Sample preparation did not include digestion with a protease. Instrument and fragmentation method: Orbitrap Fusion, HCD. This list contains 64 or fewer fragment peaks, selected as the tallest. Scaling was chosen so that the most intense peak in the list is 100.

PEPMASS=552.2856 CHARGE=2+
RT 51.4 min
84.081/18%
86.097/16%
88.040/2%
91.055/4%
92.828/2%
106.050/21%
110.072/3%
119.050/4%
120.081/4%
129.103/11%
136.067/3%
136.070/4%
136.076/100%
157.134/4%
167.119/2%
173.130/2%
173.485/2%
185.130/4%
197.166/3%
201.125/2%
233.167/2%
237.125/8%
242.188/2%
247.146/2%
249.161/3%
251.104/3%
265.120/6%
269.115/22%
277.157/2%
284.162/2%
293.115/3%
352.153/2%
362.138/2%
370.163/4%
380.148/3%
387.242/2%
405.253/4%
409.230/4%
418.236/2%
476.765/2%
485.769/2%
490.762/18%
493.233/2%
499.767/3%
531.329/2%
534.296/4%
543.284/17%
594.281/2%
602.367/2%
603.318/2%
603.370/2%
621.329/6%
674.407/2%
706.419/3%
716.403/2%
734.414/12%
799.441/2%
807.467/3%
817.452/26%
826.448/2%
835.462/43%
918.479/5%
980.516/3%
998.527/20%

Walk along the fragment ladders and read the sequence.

Neutral mass 1102.557 Da (precursor m/z 552.2856, 2+).

y series | from C-terminus | start H2O + H+ (19.018):
y1 106.050: +87.032 = S
y2 269.115: +163.065 = Y
y3 370.163: +101.048 = T
The whole peptide (MH+) lies 733.40 above the last y ion, matching an unassigned stretch

With a proton (1.007) as the starting point, the b ladder from the N-terminus reads:
b2 242.188: +241.181 = a gap that may be K + L/I (this step gives no order)
b3 405.253: +163.065 = Y
b4 534.296: +129.043 = E
b5 621.329: +87.033 = S
b6 734.414: +113.085 = L/I
b7 835.462: +101.048 = T
b8 998.527: +163.065 = Y
Spacing between the final b ion and MH+ minus water: 87.03 = S

Sequence with mass gaps: [241.181]YESLTYS. L = Leu or Ile.

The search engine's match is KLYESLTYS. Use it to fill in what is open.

The gap of 241.181 is KL, calculated 241.179.
Total: 1102.555 Da calculated, 1102.557 Da from the precursor.

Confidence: very strong
What each peak is: 136.076 immonium Y; 835.462 b7; 817.452 b7-H2O; 269.115 y2; 106.050 y1; 998.527 b8; 490.762 b8-H2O(2+); 84.081 immonium K-NH3; 543.284 precursor-H2O(2+); 86.097 immonium L/I; 734.414 b6; 237.125 internal TY-CO; 265.120 internal TY; 621.329 b5; 534.296 b4; 409.230 b7-H2O(2+); 370.163 y3; 405.253 b3; 293.115 internal YE; 251.104 y2-H2O; 249.161 internal LY-CO; 499.767 b8(2+); 980.516 b8-H2O; 807.467 a7; 380.148 internal YES; 706.419 a6; 362.138 internal YES-H2O; 173.130 internal SL-CO; 603.318 b5-H2O; 352.153 y3-H2O; 418.236 b7(2+); 277.157 internal LY; 716.403 b6-H2O; 493.233 internal LYES; 88.040 y1-H2O; 242.188 b2; 201.125 internal SL; 387.242 b3-H2O